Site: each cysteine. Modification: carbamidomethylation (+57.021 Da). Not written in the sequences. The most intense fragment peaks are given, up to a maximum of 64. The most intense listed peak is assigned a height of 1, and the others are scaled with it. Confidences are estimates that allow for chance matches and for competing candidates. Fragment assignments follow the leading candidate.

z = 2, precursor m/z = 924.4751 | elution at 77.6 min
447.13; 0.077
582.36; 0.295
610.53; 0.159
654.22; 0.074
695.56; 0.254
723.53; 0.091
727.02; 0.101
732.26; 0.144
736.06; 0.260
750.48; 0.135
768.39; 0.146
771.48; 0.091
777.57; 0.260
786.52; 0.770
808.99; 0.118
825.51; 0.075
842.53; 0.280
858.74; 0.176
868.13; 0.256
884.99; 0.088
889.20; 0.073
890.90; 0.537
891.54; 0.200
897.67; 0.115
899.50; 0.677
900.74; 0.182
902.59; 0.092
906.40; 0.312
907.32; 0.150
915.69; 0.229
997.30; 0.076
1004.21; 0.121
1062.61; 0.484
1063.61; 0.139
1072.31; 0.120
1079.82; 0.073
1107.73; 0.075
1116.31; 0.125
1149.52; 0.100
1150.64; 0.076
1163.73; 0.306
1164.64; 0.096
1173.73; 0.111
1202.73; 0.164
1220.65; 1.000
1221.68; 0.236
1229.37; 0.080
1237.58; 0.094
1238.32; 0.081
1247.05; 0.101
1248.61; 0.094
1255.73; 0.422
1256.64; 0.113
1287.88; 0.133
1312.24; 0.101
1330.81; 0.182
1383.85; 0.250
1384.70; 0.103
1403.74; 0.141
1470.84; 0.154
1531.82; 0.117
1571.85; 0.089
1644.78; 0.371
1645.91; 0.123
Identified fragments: none made
ID: unknown
Precursor neutral mass: 1846.936 Da

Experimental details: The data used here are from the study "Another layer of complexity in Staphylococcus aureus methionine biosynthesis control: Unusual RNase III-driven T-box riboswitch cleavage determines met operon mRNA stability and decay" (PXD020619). Source organism: Staphylococcus aureus subsp. aureus str. Newman. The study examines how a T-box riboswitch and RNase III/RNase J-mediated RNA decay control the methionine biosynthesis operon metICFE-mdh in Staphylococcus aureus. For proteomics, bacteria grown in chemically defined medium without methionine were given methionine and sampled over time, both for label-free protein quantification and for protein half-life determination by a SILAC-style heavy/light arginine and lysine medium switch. Recorded for this sample: strain: Newman; material: cells; medium: chemically defined medium without methionine; treatment: methionine addition after methionine deprivation; dose: 10 mM methionine; time: 240 min after methionine addition; method: Orbitrap Elite, label-free. The protein sample was treated with trypsin for digestion. Fragmentation technique: CID. Fragment tolerance: 0.5 m/z.